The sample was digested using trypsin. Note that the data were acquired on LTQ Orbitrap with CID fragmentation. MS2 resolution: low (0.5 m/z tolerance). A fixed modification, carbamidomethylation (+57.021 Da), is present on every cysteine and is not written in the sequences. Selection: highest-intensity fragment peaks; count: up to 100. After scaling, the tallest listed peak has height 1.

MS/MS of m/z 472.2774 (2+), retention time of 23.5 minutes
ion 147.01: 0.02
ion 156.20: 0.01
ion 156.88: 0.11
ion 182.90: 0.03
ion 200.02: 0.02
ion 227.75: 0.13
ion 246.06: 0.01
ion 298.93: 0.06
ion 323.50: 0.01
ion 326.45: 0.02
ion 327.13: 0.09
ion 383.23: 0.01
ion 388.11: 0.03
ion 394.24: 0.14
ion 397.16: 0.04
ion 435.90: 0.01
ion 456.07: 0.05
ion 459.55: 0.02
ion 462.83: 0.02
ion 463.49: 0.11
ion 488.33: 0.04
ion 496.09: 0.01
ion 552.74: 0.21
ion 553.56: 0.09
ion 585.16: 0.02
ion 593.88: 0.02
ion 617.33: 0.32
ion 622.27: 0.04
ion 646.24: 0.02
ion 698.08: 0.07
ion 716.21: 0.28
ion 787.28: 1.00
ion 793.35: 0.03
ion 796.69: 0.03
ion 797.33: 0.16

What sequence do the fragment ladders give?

Precursor m/z = 472.2774, charge = 2+, neutral mass = 942.540 Da.

Reading from the C-terminal end, the y series starts at water plus a proton (19.018):
y2 246.06: +227.04 = possibly A + R, or K/Q + V, or L/I + N
y4 488.33: +242.27 = possibly E + L/I, or K/Q + N
y5 617.33: +129.00 = E
y6 716.21: +98.88 = V
y7 787.28: +71.07 = A
Mass difference, last y ion to MH+: 156.27 = possibly R, or G + V

Beginning at a proton (1.007), read the b ions from the N-terminus:
b? 156.88: +155.87 = possibly R, or G + V
b? 227.75: +70.87 = A
b? 327.13: +99.38 = V
b? 456.07: +128.94 = E
b? 585.16: +129.09 = E
b? 797.33: +212.17 = possibly D + P, or L/I + V
Gap from the last b ion to MH+ - H2O: 128.21 = K/Q

b 585.16 plus y 246.06 differs from the neutral mass plus two protons by 113.33 = L/I
b 797.33 plus y 246.06 differs from the neutral mass plus two protons by 98.84 = V

Partial sequence: [155.87 Da]AVEELV(K/Q). Each L may be isoleucine.

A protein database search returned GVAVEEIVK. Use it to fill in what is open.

155.87 Da is GV, whose residues add up to 156.090.
Whole peptide: calculated 942.539 Da, measured 942.540.

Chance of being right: 99%
Annotated peaks:
- 156.88: b(2)+
- 227.75: b(3)+
- 246.06: y(2)+
- 298.93: a(4)+
- 327.13: b(4)+
- 394.24: y(7)++
- 456.07: b(5)+
- 488.33: y(4)+
- 585.16: b(6)+
- 617.33: y(5)+
- 716.21: y(6)+
- 787.28: y(7)+
- 797.33: b(8)+